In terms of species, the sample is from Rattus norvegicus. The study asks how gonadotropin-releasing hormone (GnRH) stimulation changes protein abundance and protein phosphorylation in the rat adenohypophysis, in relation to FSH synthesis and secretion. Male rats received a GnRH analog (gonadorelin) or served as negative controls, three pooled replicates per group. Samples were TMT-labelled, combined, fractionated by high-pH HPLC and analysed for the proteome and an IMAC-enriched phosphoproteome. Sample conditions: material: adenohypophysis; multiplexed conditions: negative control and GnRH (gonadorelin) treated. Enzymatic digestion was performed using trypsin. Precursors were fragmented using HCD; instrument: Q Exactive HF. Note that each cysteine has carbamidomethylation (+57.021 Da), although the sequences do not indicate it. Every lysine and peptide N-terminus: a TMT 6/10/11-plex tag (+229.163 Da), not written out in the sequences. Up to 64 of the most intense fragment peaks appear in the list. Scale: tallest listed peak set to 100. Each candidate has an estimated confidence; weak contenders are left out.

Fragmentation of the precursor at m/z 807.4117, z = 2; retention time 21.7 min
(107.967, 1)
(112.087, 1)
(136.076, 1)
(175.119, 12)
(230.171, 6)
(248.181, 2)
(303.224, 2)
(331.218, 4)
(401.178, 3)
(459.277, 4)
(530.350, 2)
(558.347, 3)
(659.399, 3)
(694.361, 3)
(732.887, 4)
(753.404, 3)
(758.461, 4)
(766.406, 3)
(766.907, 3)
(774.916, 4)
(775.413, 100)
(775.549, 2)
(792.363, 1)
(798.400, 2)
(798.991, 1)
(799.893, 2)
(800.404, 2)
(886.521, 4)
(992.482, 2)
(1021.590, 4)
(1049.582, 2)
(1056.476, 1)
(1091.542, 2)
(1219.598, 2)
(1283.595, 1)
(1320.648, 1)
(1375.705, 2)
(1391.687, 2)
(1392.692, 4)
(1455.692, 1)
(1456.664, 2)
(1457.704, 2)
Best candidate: TQVTVQYM(ox)QDR
Chance of being right: 0.99
Next best: none in contention
Calculated mass: 1612.8082 Da
Precursor mass error: +0.4 ppm
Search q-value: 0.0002
Order taken from the database: M8-D10
Peak assignments:
R-NH3 immonium: 112.09
Y immonium: 136.08
y1: 175.12
whole tag: 230.17
a1: 303.22
b1: 331.22
y3-NH3: 401.18
b2: 459.28
a3: 530.35
b3: 558.35
b4: 659.40
b5: 758.46
p-CH4SO++: 775.41
y6-CH4SO: 792.36
p-H2O++: 798.40
b6: 886.52
y8-CH4SO: 992.48
a7: 1021.59
b7: 1049.58
y8: 1056.48
y9-CH4SO: 1091.54
y10: 1283.60
b10-CH4SO: 1375.71